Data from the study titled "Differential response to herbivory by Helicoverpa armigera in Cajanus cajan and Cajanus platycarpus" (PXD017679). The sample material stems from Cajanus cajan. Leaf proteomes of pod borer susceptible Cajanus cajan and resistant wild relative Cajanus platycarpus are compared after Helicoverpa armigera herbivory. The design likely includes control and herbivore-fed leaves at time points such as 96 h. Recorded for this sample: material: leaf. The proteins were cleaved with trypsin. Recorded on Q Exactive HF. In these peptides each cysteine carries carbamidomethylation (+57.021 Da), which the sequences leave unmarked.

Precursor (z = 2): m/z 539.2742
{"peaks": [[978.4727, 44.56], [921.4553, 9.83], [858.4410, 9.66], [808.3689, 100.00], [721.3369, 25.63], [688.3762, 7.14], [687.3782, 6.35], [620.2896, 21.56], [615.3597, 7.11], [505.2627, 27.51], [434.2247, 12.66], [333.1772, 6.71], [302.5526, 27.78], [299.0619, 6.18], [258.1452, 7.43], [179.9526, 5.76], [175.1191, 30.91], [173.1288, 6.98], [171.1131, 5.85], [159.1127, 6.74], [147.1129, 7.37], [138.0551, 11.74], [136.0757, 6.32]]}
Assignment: VGISTDATGEK, 0.99
Formula: C44H76N12O19; Error: -1.0 ppm; Matched intensity: 67%; Source protein: Transmembrane protein C20orf108 family (KK1_022322, A0A151TNX1); Residues: 138-148; Measured neutral mass: 1076.534 Da; Order taken from the database: G9-E10
Assignments: y1+ = 147.1129, y3+ = 333.1772, y4+ = 434.2247, y5+ = 505.2627, y6+ = 620.2896, y7+ = 721.3369, y8+ = 808.3689, y9+ = 921.4553, y10+ = 978.4727, y2-H2O+ = 258.1452, int GI = 171.1131